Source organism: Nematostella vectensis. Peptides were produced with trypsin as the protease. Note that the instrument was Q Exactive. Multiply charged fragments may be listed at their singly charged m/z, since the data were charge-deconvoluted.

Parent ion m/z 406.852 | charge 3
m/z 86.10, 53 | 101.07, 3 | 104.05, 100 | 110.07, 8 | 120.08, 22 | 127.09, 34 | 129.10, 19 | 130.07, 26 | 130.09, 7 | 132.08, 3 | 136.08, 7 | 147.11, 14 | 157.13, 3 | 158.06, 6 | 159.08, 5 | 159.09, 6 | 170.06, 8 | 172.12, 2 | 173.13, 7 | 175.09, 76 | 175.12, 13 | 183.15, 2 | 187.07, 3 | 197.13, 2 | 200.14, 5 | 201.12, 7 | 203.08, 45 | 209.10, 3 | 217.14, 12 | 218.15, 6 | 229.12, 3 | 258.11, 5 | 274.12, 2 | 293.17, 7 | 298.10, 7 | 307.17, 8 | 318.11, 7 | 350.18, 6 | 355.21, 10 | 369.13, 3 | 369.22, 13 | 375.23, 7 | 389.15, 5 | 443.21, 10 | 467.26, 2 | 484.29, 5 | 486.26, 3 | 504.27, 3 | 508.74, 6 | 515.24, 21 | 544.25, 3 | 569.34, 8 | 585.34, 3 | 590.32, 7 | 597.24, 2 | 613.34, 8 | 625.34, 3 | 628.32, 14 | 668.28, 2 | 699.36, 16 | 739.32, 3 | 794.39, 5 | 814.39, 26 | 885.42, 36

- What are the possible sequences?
  MAMADALC(+57.02)HAK 99%

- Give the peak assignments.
  y1 147.11
y2 218.15
y3 355.21
y4 515.24
y5 628.32
y6 699.36
y6²⁺ 350.18
y7 814.39
y8 885.42
y8²⁺ 443.21
y9²⁺ 508.74
y10²⁺ 544.25
b2 203.08
y1-H2O 129.10
y1-NH3 130.09
y2-H2O 200.14
y2-NH3 201.12
a2 175.09
int(AD-CO) 159.08
int(AD) 187.07
int(HA) 209.10
int(ADA) 258.11
int(LC(+57.02)) 274.12
int(C(+57.02)H) 298.10
int(MAD) 318.11
int(C(+57.02)HA) 369.13
int(AMAD) 389.15
immonium L/I 86.10
immonium M 104.05
immonium H 110.07

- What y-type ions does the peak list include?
  y1, y2, y3, y4, y5, y6, y7, y8, y9 and y10.

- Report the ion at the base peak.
  The m/z 104.05 peak is immonium M, meaning the immonium ion of methionine.

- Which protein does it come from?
  Cytosol aminopeptidase domain-containing protein (NEMVEDRAFT_v1g189660, A7SGM8), residues 353 to 363.

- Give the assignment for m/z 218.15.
  mz=218.15; ion=y2; description=the last 2 residues (AK), charge 1+